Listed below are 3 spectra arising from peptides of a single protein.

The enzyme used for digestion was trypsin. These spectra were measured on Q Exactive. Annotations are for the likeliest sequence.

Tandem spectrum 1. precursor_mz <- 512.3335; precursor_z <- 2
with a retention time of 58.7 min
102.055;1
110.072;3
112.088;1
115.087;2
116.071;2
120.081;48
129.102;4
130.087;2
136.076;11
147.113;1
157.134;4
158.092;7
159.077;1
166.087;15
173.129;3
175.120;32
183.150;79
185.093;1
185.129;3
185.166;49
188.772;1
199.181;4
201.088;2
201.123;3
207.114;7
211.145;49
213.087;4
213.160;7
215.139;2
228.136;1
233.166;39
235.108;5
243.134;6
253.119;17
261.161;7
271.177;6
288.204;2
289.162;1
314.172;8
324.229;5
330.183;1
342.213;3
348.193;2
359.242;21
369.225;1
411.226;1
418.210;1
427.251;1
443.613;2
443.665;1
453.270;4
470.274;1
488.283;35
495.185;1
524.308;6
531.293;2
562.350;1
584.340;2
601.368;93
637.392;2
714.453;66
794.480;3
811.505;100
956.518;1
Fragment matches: y1 (175.12), y2 (288.20), y3 (359.24), y4 (488.28), y5 (601.37), y6 (714.45), y7 (811.51), b2 (213.16), y1-NH3 (158.09), y2-NH3 (271.18), y3-NH3 (342.21), y4-H2O (470.27), y5-NH3 (584.34), y7-NH3 (794.48), a2 (185.17), int(AI-CO) (157.13), int(IP-CO) (183.15), int(AI) (185.13), int(EA) (201.09), int(IP) (211.15), int(IE-CO) (215.14), int(IE) (243.13), int(IEA) (314.17), int(IPL) (324.23), int(PLIE) (453.27), int(PLIEA) (524.31), int(PLIEAI) (637.39), E immonium (102.06), R-NH3 immonium (112.09)
Proposed sequence: VIPLIEAIR (prob. 99%)

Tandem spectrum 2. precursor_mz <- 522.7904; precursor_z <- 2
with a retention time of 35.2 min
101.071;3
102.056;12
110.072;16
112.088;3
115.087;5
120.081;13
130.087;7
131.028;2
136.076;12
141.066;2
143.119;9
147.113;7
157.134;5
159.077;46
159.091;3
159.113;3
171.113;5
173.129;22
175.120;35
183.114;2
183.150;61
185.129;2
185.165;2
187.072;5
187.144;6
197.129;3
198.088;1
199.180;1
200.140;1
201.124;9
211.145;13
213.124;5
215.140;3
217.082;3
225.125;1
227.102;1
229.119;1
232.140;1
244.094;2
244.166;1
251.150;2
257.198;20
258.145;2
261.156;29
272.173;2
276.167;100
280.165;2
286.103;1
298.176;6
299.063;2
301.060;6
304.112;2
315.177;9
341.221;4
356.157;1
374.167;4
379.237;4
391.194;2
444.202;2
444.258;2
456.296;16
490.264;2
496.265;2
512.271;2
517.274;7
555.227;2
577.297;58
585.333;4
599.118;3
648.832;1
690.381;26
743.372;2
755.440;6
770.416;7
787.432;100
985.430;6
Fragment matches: y1 (175.12), y2 (276.17), y3 (391.19), y4 (490.26), y5 (577.30), y6 (690.38), y7 (787.43), b2 (159.08), b3 (258.15), y3-NH3 (374.17), b2-H2O (141.07), int(AV-CO) (143.12), int(AV) (171.11), int(IS-CO) (173.13), int(IS-H2O) (183.11), int(PI-CO) (183.15), int(VP) (197.13), int(IS) (201.12), int(PI) (211.15), int(DT) (217.08), int(PIS-H2O) (280.17), int(PIS) (298.18), int(PISVD) (512.27), R-NH3 immonium (112.09)
Proposed sequence: SAVPISVDTR (prob. 99%)

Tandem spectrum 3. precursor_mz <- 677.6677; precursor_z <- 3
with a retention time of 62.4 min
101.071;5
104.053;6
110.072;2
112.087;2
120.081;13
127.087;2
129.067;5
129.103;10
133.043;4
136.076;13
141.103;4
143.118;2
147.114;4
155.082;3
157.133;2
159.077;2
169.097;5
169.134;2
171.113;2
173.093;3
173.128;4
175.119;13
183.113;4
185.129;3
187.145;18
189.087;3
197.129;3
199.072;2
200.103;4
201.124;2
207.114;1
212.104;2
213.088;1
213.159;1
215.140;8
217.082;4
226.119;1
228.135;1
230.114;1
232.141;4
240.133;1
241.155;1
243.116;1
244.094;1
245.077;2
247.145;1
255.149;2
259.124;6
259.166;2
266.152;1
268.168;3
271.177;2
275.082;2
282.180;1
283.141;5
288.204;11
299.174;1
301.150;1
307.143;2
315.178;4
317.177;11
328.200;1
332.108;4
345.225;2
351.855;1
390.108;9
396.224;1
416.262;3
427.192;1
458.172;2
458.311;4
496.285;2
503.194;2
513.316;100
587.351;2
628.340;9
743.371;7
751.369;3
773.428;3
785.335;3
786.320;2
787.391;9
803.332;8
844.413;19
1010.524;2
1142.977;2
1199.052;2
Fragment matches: y1 (175.12), y2 (232.14), y3 (345.23), y4 (416.26), y5 (513.32), y6 (628.34), y7 (743.37), y8 (844.41), b2 (129.07), b3 (200.10), b4 (301.15), b8 (803.33), y3-NH3 (328.20), y5-NH3 (496.29), y10-H2O (1010.52), b4-H2O (283.14), b5-H2O (396.22), b8-H2O (785.34), b8-NH3 (786.32), a2 (101.07), int(PA-CO) (141.10), int(LG-CO) (143.12), int(AT-H2O) (155.08), int(AL-CO) (157.13), int(SA) (159.08), int(PA) (169.10), int(LG) (171.11), int(AT) (173.09), int(IS-CO) (173.13), int(IS-H2O) (183.11), int(AL) (185.13), int(TL-CO) (187.15), int(TD-CO) (189.09), int(TL-H2O) (197.13), int(TD-H2O) (199.07), int(IS) (201.12), int(GAT-H2O) (212.10), int(DP) (213.09), int(TL) (215.14), int(TD) (217.08), int(GAT) (230.11), int(C[+57.0215]N) (275.08), int(PAL) (282.18), int(TDD) (332.11), int(C[+57.0215]ND) (390.11), int(LC[+57.0215]ND) (503.19), R-NH3 immonium (112.09), C(cam) immonium (133.04)
Proposed sequence: AGATLC[+57.0215]NDISALTDDPALGR (prob. 99%)

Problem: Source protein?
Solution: dihydropteroate synthase (HMPREF9195_01824, A0AA87NPN5, Treponema medium).

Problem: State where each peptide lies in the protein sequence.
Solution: VIPLIEAIR (127-135), SAVPISVDTR (138-147), AGATLCNDISALTDDPALGR (158-177).

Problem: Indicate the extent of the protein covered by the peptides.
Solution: Covered residues: 39/329 (12%).